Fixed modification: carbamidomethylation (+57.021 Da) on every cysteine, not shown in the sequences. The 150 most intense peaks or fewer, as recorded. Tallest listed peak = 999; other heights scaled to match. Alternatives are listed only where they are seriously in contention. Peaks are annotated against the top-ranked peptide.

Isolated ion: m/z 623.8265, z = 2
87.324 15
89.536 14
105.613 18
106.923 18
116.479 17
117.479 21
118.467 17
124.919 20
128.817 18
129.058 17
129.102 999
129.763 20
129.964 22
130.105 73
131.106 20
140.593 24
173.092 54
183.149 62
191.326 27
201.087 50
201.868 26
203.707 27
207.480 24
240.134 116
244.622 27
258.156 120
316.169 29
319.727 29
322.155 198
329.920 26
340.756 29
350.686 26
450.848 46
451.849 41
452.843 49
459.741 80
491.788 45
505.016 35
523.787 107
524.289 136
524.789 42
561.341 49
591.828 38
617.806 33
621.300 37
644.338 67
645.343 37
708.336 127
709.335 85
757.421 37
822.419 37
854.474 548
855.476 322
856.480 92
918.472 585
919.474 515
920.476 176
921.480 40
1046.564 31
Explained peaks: 322.155 y2 +M[Oxidation]R; 621.300 y5 +IAD; 708.336 y6 +S; 918.472 y8 +PI; 459.741 y8^2; 1046.564 y9 +K; 523.787 y9^2; 201.087 b2 +AE; 258.156 y2-CH4SO; 644.338 y6-CH4SO; 757.421 y7-CH4SO; 854.474 y8-CH4SO; 491.788 y9-CH4SO^2; 173.092 a2; 591.828 p-CH4SO^2; 524.289 y9^2 isotope; 524.789 y9^2 2nd isotope; 645.343 y6-CH4SO isotope; 709.335 y6 isotope; 855.476 y8-CH4SO isotope; 856.480 y8-CH4SO 2nd isotope; 919.474 y8 isotope; 920.476 y8 2nd isotope; 921.480 y8 3rd isotope
Hits:
  AEKPISIADM[Oxidation]R (confidence 99%)
Elemental formula: C52H91N15O18S | Share of listed intensity explained: 63% | Cleavages seen: 5 of 10 | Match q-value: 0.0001 | Order not shown by the fragments: A1-E2, P4-I5, I7-D9, M10-R11

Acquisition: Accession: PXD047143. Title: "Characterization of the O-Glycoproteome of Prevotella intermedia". The specimen is from Prevotella intermedia ATCC 25611 = DSM 20706. Sample conditions: strain: ATCC 25611. The protease here was trypsin. MS/MS acquired on Orbitrap Fusion Lumos.